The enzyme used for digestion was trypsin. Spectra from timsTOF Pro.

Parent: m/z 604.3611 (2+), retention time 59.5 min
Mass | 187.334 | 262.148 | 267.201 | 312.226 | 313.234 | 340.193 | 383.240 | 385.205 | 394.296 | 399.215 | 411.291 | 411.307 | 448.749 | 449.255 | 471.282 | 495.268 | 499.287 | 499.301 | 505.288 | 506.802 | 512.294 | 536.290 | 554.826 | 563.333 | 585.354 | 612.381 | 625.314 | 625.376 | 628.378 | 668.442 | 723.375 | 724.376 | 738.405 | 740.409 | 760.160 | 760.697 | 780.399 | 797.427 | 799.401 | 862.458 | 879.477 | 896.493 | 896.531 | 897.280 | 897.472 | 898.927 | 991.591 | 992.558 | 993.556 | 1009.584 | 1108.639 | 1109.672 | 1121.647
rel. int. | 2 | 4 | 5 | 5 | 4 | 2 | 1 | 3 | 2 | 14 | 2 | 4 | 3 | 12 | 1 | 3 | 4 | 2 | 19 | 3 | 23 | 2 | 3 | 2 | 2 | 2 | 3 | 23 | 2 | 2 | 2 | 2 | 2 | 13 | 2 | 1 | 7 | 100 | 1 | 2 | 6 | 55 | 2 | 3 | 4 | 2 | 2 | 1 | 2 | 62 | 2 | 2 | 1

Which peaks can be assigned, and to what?
y2 262.148
y3 399.215
y4 512.294
y5 625.376
y6 740.409
y7 797.427
y8 896.493
y8^2 448.749
y9 1009.584
y9^2 505.288
y10 1108.639
y10^2 554.826
b3 312.226
b4 411.291
y4-NH3 495.268
y6-NH3 723.375
y7-NH3 780.399
y8-NH3 879.477
y9-NH3 992.558
IVGD internal 385.205

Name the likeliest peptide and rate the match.
VVIVGDILHSR [almost certain]

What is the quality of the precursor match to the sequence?
The computed m/z is 604.3615; the error is therefore -0.7 ppm.

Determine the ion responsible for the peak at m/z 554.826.
The peak at m/z 554.826 is the ion y10^2, which here means the last 10 residues (VIVGDILHSR), charge 2+.

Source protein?
Aspartate carbamoyltransferase catalytic subunit (pyrB, A5FB79), residues 160 to 170.